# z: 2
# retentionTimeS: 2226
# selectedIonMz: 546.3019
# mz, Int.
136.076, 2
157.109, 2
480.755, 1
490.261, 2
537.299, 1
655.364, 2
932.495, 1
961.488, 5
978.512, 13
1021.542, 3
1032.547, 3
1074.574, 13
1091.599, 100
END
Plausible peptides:
* RPSASRYAAL | about even
Measured neutral mass: 1090.589 Da
Annotated peaks:
b6	655.364
b9^2+	480.755
precursor-18^2+	537.299
precursor	1091.599
imm. Y	136.076

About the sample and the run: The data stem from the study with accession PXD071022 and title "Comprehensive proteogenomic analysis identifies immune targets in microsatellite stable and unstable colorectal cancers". Source organism: Homo sapiens. Recorded for this sample: material: primary tumor tissue (colon); clinical group: colorectal adenocarcinoma; extract: HLA class I peptides (W6/32 immunoprecipitation). The peptides were analyzed without enzymatic digestion. The experiment used Orbitrap Ascend as its mass spectrometer.